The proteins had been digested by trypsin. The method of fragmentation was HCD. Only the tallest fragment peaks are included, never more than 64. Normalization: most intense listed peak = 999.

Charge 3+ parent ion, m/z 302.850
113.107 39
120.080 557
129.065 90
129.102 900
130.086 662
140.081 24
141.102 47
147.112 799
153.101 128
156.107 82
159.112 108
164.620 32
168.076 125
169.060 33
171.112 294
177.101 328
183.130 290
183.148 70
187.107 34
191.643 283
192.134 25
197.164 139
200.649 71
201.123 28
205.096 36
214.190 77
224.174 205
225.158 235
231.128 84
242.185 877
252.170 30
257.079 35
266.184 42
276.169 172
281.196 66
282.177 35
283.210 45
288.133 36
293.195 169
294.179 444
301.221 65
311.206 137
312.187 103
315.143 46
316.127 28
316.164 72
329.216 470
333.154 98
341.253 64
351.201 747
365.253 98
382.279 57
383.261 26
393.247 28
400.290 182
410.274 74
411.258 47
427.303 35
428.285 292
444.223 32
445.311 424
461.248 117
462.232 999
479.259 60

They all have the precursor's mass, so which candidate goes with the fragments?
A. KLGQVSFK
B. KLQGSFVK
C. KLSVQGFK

Final answer: C, KLSVQGFK. A count of matched b and y ions gives 3 for A, 3 for B and 7 for C.

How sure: very high, 99%
Peak annotations:
mz,ion
147.112,y1
294.179,y2
351.201,y3
479.259,y4
242.185,b2
329.216,b3
428.285,b4
129.102,y1-H2O
130.086,y1-NH3
276.169,y2-H2O
461.248,y4-H2O
462.232,y4-NH3
224.174,b2-H2O
225.158,b2-NH3
311.206,b3-H2O
312.187,b3-NH3
156.107,b3-H2O 2+
410.274,b4-H2O
411.258,b4-NH3
214.190,a2
301.221,a3
400.290,a4
159.112,int(SV-CO)
177.101,int(GF-CO)
187.107,int(SV)
201.123,int(LS)
205.096,int(GF)
333.154,int(QGF)
120.080,immonium F